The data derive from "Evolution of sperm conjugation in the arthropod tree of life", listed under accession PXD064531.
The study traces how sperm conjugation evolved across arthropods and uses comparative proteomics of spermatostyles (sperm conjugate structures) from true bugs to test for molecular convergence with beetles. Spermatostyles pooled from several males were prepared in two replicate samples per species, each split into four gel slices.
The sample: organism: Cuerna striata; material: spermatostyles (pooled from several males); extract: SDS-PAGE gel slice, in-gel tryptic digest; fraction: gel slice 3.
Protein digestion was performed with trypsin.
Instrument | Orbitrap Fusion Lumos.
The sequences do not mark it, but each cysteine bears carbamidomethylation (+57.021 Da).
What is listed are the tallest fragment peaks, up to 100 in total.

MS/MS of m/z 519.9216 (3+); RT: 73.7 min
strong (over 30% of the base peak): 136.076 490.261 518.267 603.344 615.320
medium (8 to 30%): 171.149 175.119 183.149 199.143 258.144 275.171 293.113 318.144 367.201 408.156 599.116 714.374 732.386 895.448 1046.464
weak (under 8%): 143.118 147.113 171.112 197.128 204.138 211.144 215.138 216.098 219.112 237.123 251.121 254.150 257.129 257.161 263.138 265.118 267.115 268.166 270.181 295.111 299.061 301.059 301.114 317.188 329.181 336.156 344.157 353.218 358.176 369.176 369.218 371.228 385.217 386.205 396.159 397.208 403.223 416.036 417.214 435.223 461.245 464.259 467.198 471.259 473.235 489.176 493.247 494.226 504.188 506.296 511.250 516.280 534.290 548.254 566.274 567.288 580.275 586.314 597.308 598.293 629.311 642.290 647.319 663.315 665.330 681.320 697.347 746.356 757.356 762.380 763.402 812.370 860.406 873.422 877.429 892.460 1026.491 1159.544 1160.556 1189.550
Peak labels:
mz,ion
143.118,a2
171.112,b2
175.119,y1
216.098,internal-GSA
251.121,y6-NH3 2+
268.166,internal-PLG
301.114,internal-GEN
397.208,internal-PLGE
461.245,y5
511.250,internal-PLGEN
518.267,y6
580.275,y12 2+
597.308,y7-H2O
598.293,y7-NH3
615.320,y7
642.290,internal-PLGENM
746.356,y8
860.406,y9
1046.464,y11
1159.544,y12
1160.556,y12 M+1
Sequences that fit: {"GLMPLGENMPGGSAAR": "confident, 99%"}
Calculated mass: 1556.7439 Da; Mass error: -0.6 ppm; Intensity explained: 33%; Backbone bonds with an ion: 9 of 15; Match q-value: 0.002; Source protein: Cytosol aminopeptidase (g.25466, A0A1B6F785); Protein positions: 354-369; Observed mass: 1556.743 Da; Order not fixed by the main ion series: G1-L2, M3-P4, G6-E7, G12-A15